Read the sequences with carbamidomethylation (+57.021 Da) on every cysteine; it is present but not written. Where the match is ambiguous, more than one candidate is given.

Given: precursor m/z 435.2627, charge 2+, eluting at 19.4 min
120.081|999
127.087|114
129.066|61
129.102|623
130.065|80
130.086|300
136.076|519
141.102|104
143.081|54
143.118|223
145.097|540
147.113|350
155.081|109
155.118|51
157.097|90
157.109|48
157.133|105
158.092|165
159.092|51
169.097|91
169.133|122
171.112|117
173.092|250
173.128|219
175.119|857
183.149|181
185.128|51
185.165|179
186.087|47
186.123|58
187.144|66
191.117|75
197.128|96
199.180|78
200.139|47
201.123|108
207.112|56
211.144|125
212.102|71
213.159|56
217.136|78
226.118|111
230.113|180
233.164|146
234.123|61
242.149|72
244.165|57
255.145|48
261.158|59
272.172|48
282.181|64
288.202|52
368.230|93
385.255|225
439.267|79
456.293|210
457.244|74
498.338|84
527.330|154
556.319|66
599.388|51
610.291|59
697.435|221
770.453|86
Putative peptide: VGNTLPIR
Confidence in the match: 99%
Chemical formula: C38H68N12O11
Calculated monoisotopic mass: 868.5131 Da
Error: -2.5 ppm
Backbone bonds with an ion: 7 of 7
Residues the ladder does not order: none
Ions assigned:
- y1, 175.12
- y2, 288.20
- y3, 385.26
- y4, 498.34
- y5, 599.39
- y7, 770.45
- b2, 157.10
- y1-H2O, 157.11
- y1-NH3, 158.09
- y3-NH3, 368.23
- a2, 129.10

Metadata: Digested with trypsin. These are HCD spectra acquired on Q Exactive Plus.